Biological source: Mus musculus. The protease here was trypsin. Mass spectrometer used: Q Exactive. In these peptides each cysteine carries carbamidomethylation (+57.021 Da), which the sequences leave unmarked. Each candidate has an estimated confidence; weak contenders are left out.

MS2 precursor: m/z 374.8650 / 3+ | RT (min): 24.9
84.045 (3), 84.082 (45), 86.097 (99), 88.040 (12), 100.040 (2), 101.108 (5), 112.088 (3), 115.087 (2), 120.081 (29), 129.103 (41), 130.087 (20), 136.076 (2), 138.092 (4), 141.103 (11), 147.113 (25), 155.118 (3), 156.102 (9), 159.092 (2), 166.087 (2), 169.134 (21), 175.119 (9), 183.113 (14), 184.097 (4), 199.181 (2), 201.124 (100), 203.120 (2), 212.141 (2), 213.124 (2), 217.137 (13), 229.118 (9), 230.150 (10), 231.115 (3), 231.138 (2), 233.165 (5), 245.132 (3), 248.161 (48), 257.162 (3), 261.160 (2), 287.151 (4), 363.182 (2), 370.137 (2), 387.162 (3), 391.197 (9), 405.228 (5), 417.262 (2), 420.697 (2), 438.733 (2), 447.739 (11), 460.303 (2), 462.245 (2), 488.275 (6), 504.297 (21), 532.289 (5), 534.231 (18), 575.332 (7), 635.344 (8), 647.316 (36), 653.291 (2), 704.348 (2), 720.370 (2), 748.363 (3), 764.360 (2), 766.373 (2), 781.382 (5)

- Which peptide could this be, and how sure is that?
  DLLFRDDTK (confidence 99%)

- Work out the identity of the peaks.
  84.082 [immonium K-NH3], 86.097 [immonium L/I], 88.040 [a1], 101.108 [immonium K], 112.088 [immonium R-NH3], 120.081 [immonium F], 129.103 [y1-H2O], 130.087 [y1-NH3], 147.113 [y1], 201.124 [a2], 229.118 [b2], 230.150 [y2-H2O], 231.138 [y2-NH3], 233.165 [internal-LF-CO], 248.161 [y2], 261.160 [internal-LF], 387.162 [internal-RDD], 391.197 [y6²⁺], 417.262 [internal-LFR], 438.733 [y7-H2O²⁺], 447.739 [y7²⁺], 532.289 [internal-LFRD], 534.231 [internal-FRDD], 764.360 [y6-NH3], 781.382 [y6]

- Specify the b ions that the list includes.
  b2.

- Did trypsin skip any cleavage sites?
  1 altogether: after R5.